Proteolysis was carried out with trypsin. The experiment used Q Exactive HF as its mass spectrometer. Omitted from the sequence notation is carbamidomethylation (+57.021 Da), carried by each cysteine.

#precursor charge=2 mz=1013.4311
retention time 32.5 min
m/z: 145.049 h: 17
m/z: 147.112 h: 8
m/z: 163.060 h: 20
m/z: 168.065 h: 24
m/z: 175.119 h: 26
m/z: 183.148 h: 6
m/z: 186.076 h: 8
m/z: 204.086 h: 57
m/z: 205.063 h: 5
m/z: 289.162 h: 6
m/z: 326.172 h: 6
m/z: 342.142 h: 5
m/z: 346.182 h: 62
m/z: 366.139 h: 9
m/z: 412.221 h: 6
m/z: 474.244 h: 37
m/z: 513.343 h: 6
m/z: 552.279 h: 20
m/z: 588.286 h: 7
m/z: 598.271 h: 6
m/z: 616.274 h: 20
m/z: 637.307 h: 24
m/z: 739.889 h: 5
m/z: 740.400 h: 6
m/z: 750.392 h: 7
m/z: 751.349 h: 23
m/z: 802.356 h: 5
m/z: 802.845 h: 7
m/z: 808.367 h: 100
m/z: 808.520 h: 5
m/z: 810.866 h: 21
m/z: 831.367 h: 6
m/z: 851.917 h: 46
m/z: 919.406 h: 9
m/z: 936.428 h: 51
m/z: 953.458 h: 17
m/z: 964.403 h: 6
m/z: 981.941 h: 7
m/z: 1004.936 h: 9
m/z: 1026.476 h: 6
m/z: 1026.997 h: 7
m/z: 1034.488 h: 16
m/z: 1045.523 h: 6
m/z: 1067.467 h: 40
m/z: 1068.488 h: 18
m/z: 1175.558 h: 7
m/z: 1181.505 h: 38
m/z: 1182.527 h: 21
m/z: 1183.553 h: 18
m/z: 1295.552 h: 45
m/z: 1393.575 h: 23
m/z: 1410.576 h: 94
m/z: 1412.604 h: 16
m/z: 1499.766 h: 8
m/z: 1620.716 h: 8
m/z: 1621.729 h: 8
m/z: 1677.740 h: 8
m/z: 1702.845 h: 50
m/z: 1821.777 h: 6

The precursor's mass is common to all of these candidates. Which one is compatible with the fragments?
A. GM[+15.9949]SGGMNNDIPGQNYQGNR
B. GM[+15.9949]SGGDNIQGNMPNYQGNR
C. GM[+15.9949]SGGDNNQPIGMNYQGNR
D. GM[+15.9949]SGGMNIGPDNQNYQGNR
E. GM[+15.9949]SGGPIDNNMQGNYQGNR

The peptide is GM[+15.9949]SGGPIDNNMQGNYQGNR (E).

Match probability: 99%
Matched peaks:
y1 175.12
b2 205.06
y2 289.16
int. PID 326.17
b5-CH4SO 342.14
y3 346.18
y4 474.24
b7-CH4SO 552.28
b7-H2O 598.27
b7 616.27
y5 637.31
y6 751.35
y14-NH3^2 802.36
y7 808.37
y14^2 810.87
y8-NH3 919.41
y8 936.43
y9 1067.47
y10 1181.51
y11 1295.55
y12 1410.58
y14 1620.72
y14 isotope 1621.73
y15 1677.74
y17 1821.78